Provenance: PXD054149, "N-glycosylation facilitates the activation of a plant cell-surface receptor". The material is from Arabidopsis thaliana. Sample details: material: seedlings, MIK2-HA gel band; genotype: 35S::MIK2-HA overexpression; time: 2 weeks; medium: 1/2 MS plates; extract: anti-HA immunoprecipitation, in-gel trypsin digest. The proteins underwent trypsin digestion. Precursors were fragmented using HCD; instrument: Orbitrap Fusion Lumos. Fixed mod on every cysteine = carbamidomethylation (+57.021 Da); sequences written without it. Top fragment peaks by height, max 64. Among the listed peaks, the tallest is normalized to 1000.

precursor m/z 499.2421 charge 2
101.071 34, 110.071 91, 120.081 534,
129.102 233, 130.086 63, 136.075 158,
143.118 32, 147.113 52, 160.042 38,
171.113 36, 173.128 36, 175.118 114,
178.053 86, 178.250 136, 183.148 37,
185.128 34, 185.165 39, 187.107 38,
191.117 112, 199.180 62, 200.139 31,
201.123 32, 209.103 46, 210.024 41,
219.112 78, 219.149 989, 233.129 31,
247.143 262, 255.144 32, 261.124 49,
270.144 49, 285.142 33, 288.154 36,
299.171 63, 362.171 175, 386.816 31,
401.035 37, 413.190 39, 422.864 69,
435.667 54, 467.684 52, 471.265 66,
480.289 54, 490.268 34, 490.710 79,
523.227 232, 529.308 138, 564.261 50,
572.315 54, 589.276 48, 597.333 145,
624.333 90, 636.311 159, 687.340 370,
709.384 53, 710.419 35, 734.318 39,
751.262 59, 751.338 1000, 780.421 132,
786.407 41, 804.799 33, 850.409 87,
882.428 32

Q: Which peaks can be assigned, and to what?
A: 120.081 imm F | 173.128 int(LS-CO) | 175.118 y1 | 201.123 int(LS) | 219.149 a2 | 247.143 b2 | 362.171 b3 | 523.227 y4 | 572.315 y5-CH4SO | 636.311 y5 | 687.340 y6-CH4SO | 734.318 y6-NH3 | 751.338 y6 | 786.407 y7-CH4SO | 850.409 y7

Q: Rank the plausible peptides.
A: FVDLSM[Oxidation]NR
Match probability: 0.99

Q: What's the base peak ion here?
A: At m/z 751.338: y6, corresponding to the last 6 residues (DLSMNR), charge 1+.

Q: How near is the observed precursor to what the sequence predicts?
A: A theoretical m/z of 499.2422 puts the error at -0.2 ppm.

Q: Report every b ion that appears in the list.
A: b2 and b3.

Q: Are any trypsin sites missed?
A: None were missed.